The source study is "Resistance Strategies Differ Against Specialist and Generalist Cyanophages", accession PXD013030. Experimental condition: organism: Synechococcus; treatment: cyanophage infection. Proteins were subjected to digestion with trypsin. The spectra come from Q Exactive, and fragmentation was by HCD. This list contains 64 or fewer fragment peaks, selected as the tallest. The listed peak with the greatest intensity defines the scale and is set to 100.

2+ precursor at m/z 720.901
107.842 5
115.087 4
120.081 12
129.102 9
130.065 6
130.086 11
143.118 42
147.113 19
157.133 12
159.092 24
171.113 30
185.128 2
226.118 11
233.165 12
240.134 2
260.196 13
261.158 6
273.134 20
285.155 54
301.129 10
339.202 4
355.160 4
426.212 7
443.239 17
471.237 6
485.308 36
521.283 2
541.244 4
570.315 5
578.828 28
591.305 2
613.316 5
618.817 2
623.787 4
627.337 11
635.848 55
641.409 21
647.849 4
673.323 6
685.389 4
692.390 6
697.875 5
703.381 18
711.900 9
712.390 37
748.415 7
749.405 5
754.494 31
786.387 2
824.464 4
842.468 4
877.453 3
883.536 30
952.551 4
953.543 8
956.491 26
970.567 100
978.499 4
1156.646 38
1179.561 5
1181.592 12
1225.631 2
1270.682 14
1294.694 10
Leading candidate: GLNWSELRPQLK
Chance of being right: 99%
Elemental formula: C65H105N19O18; Explained intensity: 82%; Backbone bonds with an ion: 10 of 11; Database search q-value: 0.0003
Fragment matches:
107.842 5 unknown
115.087 4 unknown
120.081 12 unknown
129.102 9 y1-H2O
130.065 6 unknown
130.086 11 y1-NH3
143.118 42 a2
147.113 19 y1
157.133 12 unknown
159.092 24 imm. W
171.113 30 b2
185.128 2 unknown
226.118 11 int(PQ)
233.165 12 unknown
240.134 2 unknown
260.196 13 y2
261.158 6 unknown
273.134 20 int(NW-CO)
285.155 54 b3
301.129 10 int(NW)
339.202 4 int(PQL)
355.160 4 unknown
426.212 7 unknown
443.239 17 a4
471.237 6 b4
485.308 36 y4
521.283 2 unknown
541.244 4 b5-NH3
570.315 5 y9-NH3(2+)
578.828 28 y9(2+)
591.305 2 b10(2+)
613.316 5 unknown
618.817 2 unknown
623.787 4 unknown
627.337 11 y10-NH3(2+)
635.848 55 y10(2+)
641.409 21 y5
647.849 4 b11(2+)
673.323 6 unknown
685.389 4 unknown
692.390 6 y11(2+)
697.875 5 unknown
703.381 18 unknown
711.900 9 precursor-H2O(2+)
712.390 37 precursor-NH3(2+)
748.415 7 unknown
749.405 5 unknown
754.494 31 y6
786.387 2 unknown
824.464 4 unknown
842.468 4 unknown
877.453 3 unknown
883.536 30 y7
952.551 4 y8-H2O
953.543 8 y8-NH3
956.491 26 b8
970.567 100 y8
978.499 4 unknown
1156.646 38 y9
1179.561 5 unknown
1181.592 12 unknown
1225.631 2 unknown
1270.682 14 y10
1294.694 10 b11